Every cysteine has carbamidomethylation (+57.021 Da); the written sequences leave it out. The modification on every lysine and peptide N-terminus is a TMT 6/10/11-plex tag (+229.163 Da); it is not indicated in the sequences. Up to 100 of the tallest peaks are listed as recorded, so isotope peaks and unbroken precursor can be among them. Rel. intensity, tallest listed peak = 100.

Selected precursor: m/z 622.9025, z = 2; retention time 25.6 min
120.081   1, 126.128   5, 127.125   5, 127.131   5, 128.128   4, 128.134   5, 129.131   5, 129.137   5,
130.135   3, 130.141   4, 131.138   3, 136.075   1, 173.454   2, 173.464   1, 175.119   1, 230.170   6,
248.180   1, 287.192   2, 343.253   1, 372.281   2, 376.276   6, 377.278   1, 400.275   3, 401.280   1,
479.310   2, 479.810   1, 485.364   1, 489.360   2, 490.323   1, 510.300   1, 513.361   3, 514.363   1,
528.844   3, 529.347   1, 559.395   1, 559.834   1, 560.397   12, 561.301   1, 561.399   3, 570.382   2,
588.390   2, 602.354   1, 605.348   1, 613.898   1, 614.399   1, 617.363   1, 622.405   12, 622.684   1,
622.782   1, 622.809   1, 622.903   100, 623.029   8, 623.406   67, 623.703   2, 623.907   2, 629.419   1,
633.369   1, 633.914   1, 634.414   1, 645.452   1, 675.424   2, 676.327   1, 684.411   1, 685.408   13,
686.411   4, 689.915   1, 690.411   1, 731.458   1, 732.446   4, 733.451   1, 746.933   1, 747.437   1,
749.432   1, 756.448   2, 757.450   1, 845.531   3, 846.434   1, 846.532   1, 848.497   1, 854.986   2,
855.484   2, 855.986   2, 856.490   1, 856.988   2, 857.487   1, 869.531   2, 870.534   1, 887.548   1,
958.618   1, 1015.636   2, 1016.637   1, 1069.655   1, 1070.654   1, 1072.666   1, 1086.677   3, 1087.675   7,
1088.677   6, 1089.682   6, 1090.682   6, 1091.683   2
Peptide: GILGN[Deamidated]AIK
Probability correct: 0.99
Chemical formula: C51[13C]8H103N11[15N]2O15; Precursor mass error: -0.1 ppm; Explained intensity: 74%; Cleavages seen: 7 of 7; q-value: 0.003; Protein match: Phospholipid hydroperoxide glutathione peroxidase GPX4 (GPX4, P36969); Location: 155-162; Species: Homo sapiens; Observed mass: 1243.790 Da
Labelled peaks: 126.128 reporter ion, 127.125 reporter ion, 127.131 reporter ion, 128.128 reporter ion, 128.134 reporter ion, 129.131 reporter ion, 129.137 reporter ion, 130.135 reporter ion, 130.141 reporter ion, 131.138 reporter ion, 230.170 cleaved tag, 287.192 b1, 372.281 a2, 376.276 y1, 377.278 y1 iso1, 400.275 b2, 401.280 b2 iso1, 485.364 a3, 489.360 y2, 513.361 b3, 514.363 b3 iso1, 560.397 y3, 561.399 y3 iso1, 570.382 b4, 613.898 precursor-H2O²⁺, 614.399 precursor-H2O²⁺ iso1, 622.903 precursor²⁺, 623.406 precursor²⁺ iso1, 623.907 precursor²⁺ iso2, 675.424 y4, 685.408 b5, 686.411 b5 iso1, 732.446 y5, 733.451 y5 iso1, 756.448 b6, 757.450 b6 iso1, 845.531 y6, 846.532 y6 iso1, 869.531 b7, 870.534 b7 iso1, 958.618 y7

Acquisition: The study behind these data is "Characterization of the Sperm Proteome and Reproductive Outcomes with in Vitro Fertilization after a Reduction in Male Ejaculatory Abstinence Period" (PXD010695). The material is from Homo sapiens. The sample: material: sperm from semen; clinical group: normal. The digesting enzyme was trypsin. Fragment spectra were generated by HCD and measured on Orbitrap Fusion.